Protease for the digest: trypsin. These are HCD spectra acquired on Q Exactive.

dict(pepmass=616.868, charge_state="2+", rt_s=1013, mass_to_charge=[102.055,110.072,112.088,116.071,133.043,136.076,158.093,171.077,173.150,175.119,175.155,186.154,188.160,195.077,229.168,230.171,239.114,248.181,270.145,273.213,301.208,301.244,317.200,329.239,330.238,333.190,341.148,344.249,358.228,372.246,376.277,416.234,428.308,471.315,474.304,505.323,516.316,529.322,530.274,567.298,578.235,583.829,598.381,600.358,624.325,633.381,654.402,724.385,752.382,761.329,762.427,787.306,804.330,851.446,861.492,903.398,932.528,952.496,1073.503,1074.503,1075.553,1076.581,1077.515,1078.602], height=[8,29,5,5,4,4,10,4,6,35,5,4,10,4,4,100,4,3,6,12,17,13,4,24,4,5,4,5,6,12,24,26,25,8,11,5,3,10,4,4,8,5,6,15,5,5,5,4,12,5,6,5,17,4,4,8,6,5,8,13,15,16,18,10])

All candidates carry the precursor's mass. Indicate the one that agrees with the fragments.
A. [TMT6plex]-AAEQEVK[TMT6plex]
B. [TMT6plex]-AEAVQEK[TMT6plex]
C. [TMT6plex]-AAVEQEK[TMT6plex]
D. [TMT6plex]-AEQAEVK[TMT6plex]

C.

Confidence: 99%
Peaks accounted for: 102.055 immonium E, 230.171 tag ion, 273.213 a1, 301.208 b1, 344.249 a2, 372.246 b2, 376.277 y1, 471.315 b3, 505.323 y2, 600.358 b4, 633.381 y3, 762.427 y4, 861.492 y5, 932.528 y6